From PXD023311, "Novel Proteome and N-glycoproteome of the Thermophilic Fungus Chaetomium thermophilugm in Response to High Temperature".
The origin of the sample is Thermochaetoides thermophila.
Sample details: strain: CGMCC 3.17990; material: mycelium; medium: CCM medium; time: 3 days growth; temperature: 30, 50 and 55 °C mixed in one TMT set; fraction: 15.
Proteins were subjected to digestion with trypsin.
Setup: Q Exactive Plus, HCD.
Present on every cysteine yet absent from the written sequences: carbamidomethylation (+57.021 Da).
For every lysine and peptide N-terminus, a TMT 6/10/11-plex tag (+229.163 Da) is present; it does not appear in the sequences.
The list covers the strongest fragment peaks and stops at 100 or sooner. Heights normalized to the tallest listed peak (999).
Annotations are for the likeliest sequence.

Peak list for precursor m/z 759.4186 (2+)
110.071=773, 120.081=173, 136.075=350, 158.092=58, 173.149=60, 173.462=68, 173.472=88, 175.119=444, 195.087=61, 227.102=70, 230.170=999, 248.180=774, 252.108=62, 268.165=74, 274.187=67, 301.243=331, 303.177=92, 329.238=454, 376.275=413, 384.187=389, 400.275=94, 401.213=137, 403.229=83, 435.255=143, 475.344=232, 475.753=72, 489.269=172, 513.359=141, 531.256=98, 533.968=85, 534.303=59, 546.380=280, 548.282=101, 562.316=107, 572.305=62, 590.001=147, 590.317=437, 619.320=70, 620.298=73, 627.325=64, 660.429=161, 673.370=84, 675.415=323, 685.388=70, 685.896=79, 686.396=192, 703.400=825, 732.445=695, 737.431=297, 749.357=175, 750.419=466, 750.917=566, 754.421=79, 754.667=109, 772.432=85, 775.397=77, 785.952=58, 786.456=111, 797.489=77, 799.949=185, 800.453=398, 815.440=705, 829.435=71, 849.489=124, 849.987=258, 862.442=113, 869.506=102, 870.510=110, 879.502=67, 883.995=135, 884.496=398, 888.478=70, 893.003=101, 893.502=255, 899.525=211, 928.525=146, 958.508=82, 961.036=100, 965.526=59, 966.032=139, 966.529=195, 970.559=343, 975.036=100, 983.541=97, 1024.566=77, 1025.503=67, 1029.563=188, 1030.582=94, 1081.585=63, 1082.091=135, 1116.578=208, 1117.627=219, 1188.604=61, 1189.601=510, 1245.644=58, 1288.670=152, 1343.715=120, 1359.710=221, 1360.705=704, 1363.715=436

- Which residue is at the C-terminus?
  That is arginine (R).

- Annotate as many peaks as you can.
  120.08 is F immonium; 158.09 is y(1)-17; 175.12 is y(1); 230.17 is intact tag; 268.17 is internal PVA; 301.24 is a(1); 329.24 is b(1); 384.19 is y(3)-17; 401.21 is y(3); 489.27 is b(2); 531.26 is y(4)-17; 548.28 is y(4); 572.31 is b(3)-18; 590.32 is b(3); 619.32 is y(5); 685.39 is b(4)-18; 703.40 is b(4); 750.42 is precursor-18^2+; 750.92 is precursor-18^2+ 13C; 800.45 is b(5); 815.44 is y(7); 899.53 is b(6); 928.53 is y(8); 970.56 is b(7); 1029.56 is y(9); 1117.63 is b(8); 1189.60 is y(10); 1343.72 is b(10)

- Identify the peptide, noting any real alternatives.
  VCTIPVAFPER - confident